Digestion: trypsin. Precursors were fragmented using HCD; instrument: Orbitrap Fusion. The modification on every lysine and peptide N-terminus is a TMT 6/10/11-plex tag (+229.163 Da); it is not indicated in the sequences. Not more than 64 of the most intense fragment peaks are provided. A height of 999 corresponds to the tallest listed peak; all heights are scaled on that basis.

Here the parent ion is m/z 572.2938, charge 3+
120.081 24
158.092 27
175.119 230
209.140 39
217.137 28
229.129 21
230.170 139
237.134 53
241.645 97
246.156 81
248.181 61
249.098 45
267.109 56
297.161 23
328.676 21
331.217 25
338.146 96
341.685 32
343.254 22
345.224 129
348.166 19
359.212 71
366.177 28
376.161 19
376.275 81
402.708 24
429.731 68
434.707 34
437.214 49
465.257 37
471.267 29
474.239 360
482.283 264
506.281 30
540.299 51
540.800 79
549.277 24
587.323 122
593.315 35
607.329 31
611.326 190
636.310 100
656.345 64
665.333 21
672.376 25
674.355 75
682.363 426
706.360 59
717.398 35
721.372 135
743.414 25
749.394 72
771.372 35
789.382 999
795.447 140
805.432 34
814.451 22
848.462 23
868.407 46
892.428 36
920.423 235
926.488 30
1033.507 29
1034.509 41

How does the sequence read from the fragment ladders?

Precursor m/z = 572.2938, charge = 3+, neutral mass = 1713.860 Da.

y fragments, read from the C-terminus, starting with one water and one proton (19.018):
y1 175.119: +156.101 = R
y2 246.156: +71.037 = A
y3 345.224: +99.068 = V
y4 482.283: +137.059 = H
y5 611.326: +129.043 = E
y6 682.363: +71.037 = A
y7 795.447: +113.084 = L/I
y8 926.488: +131.041 = M
Step from the last y ion to MH+: 788.38 = unidentified residues

Reading from the N-terminal end, the b series starts at a proton (1.007):
b1 359.212: +358.205 = E with the terminal +229.16
b2 474.239: +115.027 = D
b3 587.323: +113.084 = L/I
b4 674.355: +87.032 = S
b5 789.382: +115.027 = D
b6 920.423: +131.041 = M
b7 1033.507: +113.084 = L/I

Matched peptide: EDLSDMLAEHVAR. Calculated mass: 1713.856 Da. The masses do not tell L from I, so that choice is not read from the ladders.

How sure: confident
Annotation: 158.092 -> y1-17; 175.119 -> y1; 209.140 -> int. HV-28; 229.129 -> y2-17; 230.170 -> tag ion; 237.134 -> int. HV; 241.645 -> y4^2; 246.156 -> y2; 249.098 -> int. EH-18; 267.109 -> int. EH; 297.161 -> y5-18^2; 331.217 -> a1; 338.146 -> int. AEH; 341.685 -> y6^2; 345.224 -> y3; 348.166 -> int. EHV-18; 359.212 -> b1; 366.177 -> int. EHV; 437.214 -> int. AEHV; 465.257 -> y4-17; 474.239 -> b2; 482.283 -> y4; 587.323 -> b3; 593.315 -> y5-18; 611.326 -> y5; 656.345 -> b4-18; 665.333 -> y6-17; 674.355 -> b4; 682.363 -> y6; 771.372 -> b5-18; 789.382 -> b5; 795.447 -> y7; 892.428 -> a6; 920.423 -> b6; 926.488 -> y8; 1033.507 -> b7